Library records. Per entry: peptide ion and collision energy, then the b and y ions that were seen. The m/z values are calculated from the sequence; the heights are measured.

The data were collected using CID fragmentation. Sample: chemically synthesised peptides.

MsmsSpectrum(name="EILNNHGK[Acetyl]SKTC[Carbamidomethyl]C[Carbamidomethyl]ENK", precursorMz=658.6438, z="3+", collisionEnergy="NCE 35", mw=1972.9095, peaks=[(243.1339, 7, "b2"), (261.1557, 25, "y2"), (275.6181, 3, "y4 2+"), (356.2180, 3, "b3"), (389.6957, 1, "b7 2+"), (406.1573, 9, "y6 2+"), (470.2609, 5, "b4"), (474.7485, 1, "b8 2+"), (513.7208, 9, "y8 2+"), (518.2645, 2, "b9 2+"), (550.2290, 8, "y4"), (582.3120, 7, "b10 2+"), (584.3038, 2, "b5"), (598.7736, 5, "y9 2+"), (627.2843, 56, "y10 2+"), (632.8359, 3, "b11 2+"), (695.8137, 30, "y11 2+"), (710.2596, 9, "y5"), (712.8512, 3, "b12 2+"), (721.3628, 5, "b6"), (752.8352, 25, "y12 2+"), (778.3842, 3, "b7"), (792.8665, 10, "b13 2+"), (809.8567, 68, "y13 2+"), (811.3073, 30, "y6"), (857.3878, 42, "b14 2+"), (866.3987, 100, "y14 2+"), (914.4092, 28, "b15 2+"), (922.9407, 4, "y15 2+"), (939.4023, 3, "y7"), (948.4897, 4, "b8"), (1026.4343, 4, "y8"), (1035.5217, 3, "b9"), (1253.5613, 1, "y10")])

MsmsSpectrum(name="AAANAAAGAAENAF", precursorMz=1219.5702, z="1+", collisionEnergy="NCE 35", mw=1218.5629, peaks=[(470.2358, 2, "b6"), (480.2089, 1, "y4"), (541.2729, 1, "b7"), (598.2944, 4, "b8"), (622.2831, 1, "y6"), (669.3315, 11, "b9"), (679.3046, 11, "y7"), (740.3686, 17, "b10"), (750.3417, 15, "y8"), (821.3788, 7, "y9"), (869.4112, 21, "b11"), (892.4159, 5, "y10"), (983.4541, 24, "b12"), (1006.4589, 8, "y11"), (1054.4912, 100, "b13"), (1077.4960, 5, "y12")])

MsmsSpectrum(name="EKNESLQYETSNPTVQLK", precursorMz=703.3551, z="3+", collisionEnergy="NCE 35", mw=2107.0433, peaks=[(244.1656, 2, "y4 2+"), (258.1448, 1, "b2"), (260.1969, 3, "y2"), (294.6348, 1, "b5 2+"), (343.2158, 11, "y6 2+"), (388.2554, 12, "y3"), (400.2372, 2, "y7 2+"), (415.2061, 1, "b7 2+"), (443.7533, 4, "y8 2+"), (487.3239, 7, "y4"), (494.2771, 5, "y9 2+"), (496.7378, 1, "b8 2+"), (501.2303, 2, "b4"), (558.7984, 2, "y10 2+"), (561.2591, 4, "b9 2+"), (588.3715, 8, "y5"), (611.7830, 7, "b10 2+"), (640.3301, 10, "y11 2+"), (655.2990, 6, "b11 2+"), (685.4243, 100, "y6"), (760.8468, 4, "b13 2+"), (799.4672, 20, "y7"), (804.4174, 2, "y14 2+"), (811.3707, 11, "b14 2+"), (829.4050, 8, "b7"), (860.9048, 10, "b15 2+"), (868.9387, 1, "y15 2+"), (886.4993, 14, "y8"), (924.9341, 4, "b16 2+"), (925.9601, 3, "y16 2+"), (981.4762, 10, "b17 2+"), (987.5469, 13, "y9"), (990.0076, 4, "y17 2+"), (992.4683, 4, "b8"), (1116.5895, 5, "y10"), (1121.5110, 5, "b9"), (1222.5586, 3, "b10"), (1279.6528, 3, "y11"), (1309.5907, 2, "b11"), (1423.6335, 2, "b12")])

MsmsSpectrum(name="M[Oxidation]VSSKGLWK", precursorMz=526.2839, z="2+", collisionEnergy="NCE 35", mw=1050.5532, peaks=[(247.1111, 14, "b2"), (316.2000, 3, "y5 2+"), (333.1921, 15, "y2"), (334.1431, 9, "b3"), (403.2320, 16, "y7 2+"), (421.1751, 4, "b4"), (446.2762, 2, "y3"), (452.7662, 6, "y8 2+"), (503.2976, 23, "y4"), (549.2701, 2, "b5"), (606.2916, 1, "b6"), (631.3926, 8, "y5"), (718.4246, 20, "y6"), (719.3756, 22, "b7"), (805.4567, 100, "y7"), (904.5251, 5, "y8"), (905.4550, 21, "b8")])

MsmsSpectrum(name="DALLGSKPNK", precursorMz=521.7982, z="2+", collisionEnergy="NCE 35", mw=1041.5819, peaks=[(187.0713, 13, "b2"), (300.1554, 54, "b3"), (358.2085, 14, "y3"), (372.2242, 20, "y7 2+"), (413.2395, 12, "b4"), (428.7662, 37, "y8 2+"), (464.2847, 24, "y9 2+"), (470.2609, 4, "b5"), (486.3035, 4, "y4"), (557.2930, 3, "b6"), (573.3355, 10, "y5"), (630.3569, 100, "y6"), (685.3879, 2, "b7"), (743.4410, 51, "y7"), (856.5251, 4, "y8"), (896.4836, 4, "b9")])

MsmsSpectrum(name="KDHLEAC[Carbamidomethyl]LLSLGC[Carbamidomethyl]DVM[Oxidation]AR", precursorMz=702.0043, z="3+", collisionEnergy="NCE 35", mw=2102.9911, peaks=[(246.1561, 3, "y2"), (381.1881, 1, "b3"), (384.1624, 4, "y6 2+"), (393.1915, 9, "y3"), (412.6731, 4, "y7 2+"), (427.6949, 2, "b7 2+"), (469.2151, 10, "y8 2+"), (484.2369, 12, "b8 2+"), (492.2599, 9, "y4"), (494.2722, 3, "b4"), (512.7311, 10, "y9 2+"), (540.7789, 25, "b9 2+"), (569.2732, 6, "y10 2+"), (584.2950, 37, "b10 2+"), (607.2868, 14, "y5"), (623.3148, 8, "b5"), (625.8152, 2, "y11 2+"), (640.8370, 42, "b11 2+"), (669.3477, 57, "b12 2+"), (694.3519, 9, "b6"), (741.3491, 4, "y13 2+"), (749.3630, 13, "b13 2+"), (767.3174, 31, "y6"), (805.8704, 2, "y14 2+"), (806.8765, 5, "b14 2+"), (824.3389, 100, "y7"), (854.3825, 2, "b7"), (856.4108, 16, "b15 2+"), (929.9285, 13, "b16 2+"), (930.9419, 6, "y16 2+"), (937.4230, 16, "y8"), (965.4470, 8, "b17 2+"), (967.4666, 6, "b8"), (988.4554, 2, "y17 2+"), (1024.4551, 22, "y9"), (1080.5507, 8, "b9"), (1137.5391, 2, "y10"), (1167.5826, 5, "b10"), (1280.6667, 2, "b11"), (1337.6882, 1, "b12")])

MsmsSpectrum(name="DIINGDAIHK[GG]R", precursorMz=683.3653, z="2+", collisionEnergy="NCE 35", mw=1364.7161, peaks=[(229.1183, 12, "b2"), (342.2024, 7, "b3"), (369.7221, 4, "y5 2+"), (417.2568, 32, "y2"), (427.2356, 3, "y6 2+"), (456.2453, 15, "b4"), (513.2667, 63, "b5"), (554.3157, 80, "y3"), (569.3098, 100, "y9 2+"), (625.8518, 31, "y10 2+"), (628.2937, 6, "b6"), (667.3998, 25, "y4"), (699.3308, 6, "b7"), (738.4370, 50, "y5"), (812.4149, 6, "b8"), (853.4639, 15, "y6"), (910.4854, 47, "y7"), (949.4738, 14, "b9"), (1024.5283, 50, "y8"), (1137.6123, 9, "y9"), (1191.6117, 9, "b10")])

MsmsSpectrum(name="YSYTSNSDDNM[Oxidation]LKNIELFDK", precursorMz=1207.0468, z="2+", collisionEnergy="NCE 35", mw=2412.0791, peaks=[(409.2082, 20, "y3"), (522.2922, 40, "y4"), (633.8417, 10, "y10 2+"), (651.3348, 40, "y5"), (764.4189, 30, "y6"), (878.4618, 80, "y7"), (906.4276, 10, "y15 2+"), (918.3476, 40, "b8"), (949.9437, 30, "y16 2+"), (1000.4675, 40, "y17 2+"), (1006.5568, 40, "y8"), (1033.3745, 50, "b9"), (1081.9991, 30, "y18 2+"), (1119.6409, 30, "y9"), (1125.5151, 30, "y19 2+"), (1133.9940, 50, "b19 2+"), (1266.6763, 10, "y10"), (1380.7191, 100, "y11"), (1495.7461, 60, "y12"), (1535.6318, 20, "b13"), (1610.7731, 10, "y13"), (1697.8051, 20, "y14"), (1762.7589, 30, "b15"), (1891.8014, 20, "b16")])

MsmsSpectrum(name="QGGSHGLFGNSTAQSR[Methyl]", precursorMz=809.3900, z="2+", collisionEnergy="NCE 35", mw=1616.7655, peaks=[(276.1666, 5, "y2"), (404.2252, 7, "y3"), (421.2012, 1, "b9 2+"), (467.1997, 4, "b5"), (475.2623, 9, "y4"), (521.7387, 1, "b11 2+"), (524.2212, 3, "b6"), (576.3100, 7, "y5"), (607.7811, 1, "b13 2+"), (637.3052, 9, "b7"), (644.8233, 25, "y12 2+"), (663.3420, 13, "y6"), (688.3393, 7, "y13 2+"), (716.8500, 28, "y14 2+"), (745.3608, 18, "y15 2+"), (777.3849, 100, "y7"), (784.3737, 14, "b8"), (834.4064, 52, "y8"), (841.3951, 2, "b9"), (955.4380, 2, "b10"), (981.4749, 54, "y9"), (1042.4701, 2, "b11"), (1094.5588, 19, "y10"), (1151.5803, 49, "y11"), (1214.5549, 2, "b13"), (1288.6393, 3, "y12"), (1375.6713, 2, "y13"), (1429.6455, 2, "b15")])

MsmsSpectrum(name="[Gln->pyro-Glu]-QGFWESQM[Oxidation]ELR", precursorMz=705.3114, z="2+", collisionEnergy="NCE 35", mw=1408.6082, peaks=[(288.2030, 8, "y2"), (316.1292, 10, "b3"), (417.2456, 12, "y3"), (502.2085, 45, "b4"), (547.7504, 17, "y8 2+"), (564.2810, 24, "y4"), (621.2846, 6, "y9 2+"), (631.2511, 40, "b5"), (649.7953, 5, "y10 2+"), (692.3396, 19, "y5"), (718.2831, 6, "b6"), (779.3716, 100, "y6"), (846.3417, 5, "b7"), (908.4142, 38, "y7"), (993.3771, 14, "b8"), (1094.4935, 1, "y8"), (1122.4197, 10, "b9"), (1235.5038, 19, "b10")])

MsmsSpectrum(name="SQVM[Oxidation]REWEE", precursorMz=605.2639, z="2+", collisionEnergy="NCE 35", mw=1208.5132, peaks=[(216.0979, 11, "b2"), (277.1030, 9, "y2"), (315.1663, 6, "b3"), (374.1763, 2, "b6 2+"), (374.6667, 2, "y5 2+"), (448.1844, 2, "y6 2+"), (462.2017, 6, "b4"), (463.1823, 12, "y3"), (467.2160, 15, "b7 2+"), (497.7186, 13, "y7 2+"), (531.7373, 100, "b8 2+"), (561.7479, 8, "y8 2+"), (592.2249, 5, "y4"), (618.3028, 9, "b5"), (747.3454, 27, "b6"), (748.3260, 22, "y5"), (895.3615, 20, "y6"), (933.4247, 62, "b7"), (994.4299, 32, "y7"), (1062.4673, 24, "b8")])

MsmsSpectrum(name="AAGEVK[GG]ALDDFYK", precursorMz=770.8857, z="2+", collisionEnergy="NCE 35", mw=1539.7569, peaks=[(310.1761, 7, "y2"), (329.1456, 8, "b4"), (371.1981, 2, "b7 2+"), (400.6949, 5, "y6 2+"), (427.7402, 46, "b8 2+"), (428.2140, 16, "b5"), (457.2445, 15, "y3"), (485.2536, 3, "b9 2+"), (557.2824, 8, "y8 2+"), (572.2715, 32, "y4"), (606.8166, 33, "y9 2+"), (616.3013, 2, "b11 2+"), (670.3519, 42, "b6"), (671.3379, 14, "y10 2+"), (687.2985, 36, "y5"), (697.8329, 6, "b12 2+"), (699.8486, 47, "y11 2+"), (735.3672, 14, "y12 2+"), (741.3890, 22, "b7"), (800.3825, 34, "y6"), (854.4730, 22, "b8"), (871.4196, 97, "y7"), (969.5000, 19, "b9"), (1084.5270, 9, "b10"), (1113.5575, 100, "y8"), (1212.6259, 17, "y9"), (1231.5953, 8, "b11"), (1394.6587, 12, "b12"), (1398.6899, 3, "y11")])

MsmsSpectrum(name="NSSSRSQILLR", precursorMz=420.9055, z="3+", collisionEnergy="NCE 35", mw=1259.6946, peaks=[(175.1190, 2, "y1"), (202.0822, 24, "b2"), (257.6892, 3, "y4 2+"), (288.2030, 5, "y2"), (289.1143, 2, "b3"), (365.2345, 9, "y6 2+"), (374.1726, 5, "b7 2+"), (401.2871, 17, "y3"), (443.2851, 3, "y7 2+"), (487.2567, 41, "b9 2+"), (514.3712, 10, "y4"), (530.3171, 100, "y9 2+"), (573.8331, 29, "y10 2+")])